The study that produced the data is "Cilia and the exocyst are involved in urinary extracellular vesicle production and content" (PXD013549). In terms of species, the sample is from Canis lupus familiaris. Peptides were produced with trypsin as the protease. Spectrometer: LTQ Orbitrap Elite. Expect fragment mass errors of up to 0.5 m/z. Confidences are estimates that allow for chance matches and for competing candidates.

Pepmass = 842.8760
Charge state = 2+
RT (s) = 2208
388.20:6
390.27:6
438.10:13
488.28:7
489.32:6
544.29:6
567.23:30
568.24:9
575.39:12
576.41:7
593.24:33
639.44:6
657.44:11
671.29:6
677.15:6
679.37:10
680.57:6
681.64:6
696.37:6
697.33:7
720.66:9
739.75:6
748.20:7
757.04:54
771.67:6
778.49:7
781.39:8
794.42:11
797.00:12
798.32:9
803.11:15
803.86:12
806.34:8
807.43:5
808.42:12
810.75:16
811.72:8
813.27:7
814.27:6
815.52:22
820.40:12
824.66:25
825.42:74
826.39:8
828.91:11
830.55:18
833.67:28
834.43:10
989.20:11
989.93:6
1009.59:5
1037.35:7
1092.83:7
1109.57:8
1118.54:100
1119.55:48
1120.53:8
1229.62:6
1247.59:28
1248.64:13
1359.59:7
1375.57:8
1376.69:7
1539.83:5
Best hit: GDHQEPSQETGEATAK [0.99]
Theoretical neutral mass: 1683.7336 Da; Error: +2.3 ppm; Intensity explained: 42%; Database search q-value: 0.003; Observed mass: 1683.737 Da; Order not shown by the fragments: G1-D2, P6-Q8, E9-T10, G11-E12, A13-K16
Fragment matches:
390.27  y4
438.10  b4
567.23  b5
568.24  b5 isotope
679.37  y13-H2O++
757.04  y14++
806.34  y8
833.67  parent-H2O++
1109.57  b10
1118.54  y11
1119.55  y11 isotope
1229.62  y12-H2O
1247.59  y12
1248.64  y12 isotope
1375.57  y13
1376.69  y13 isotope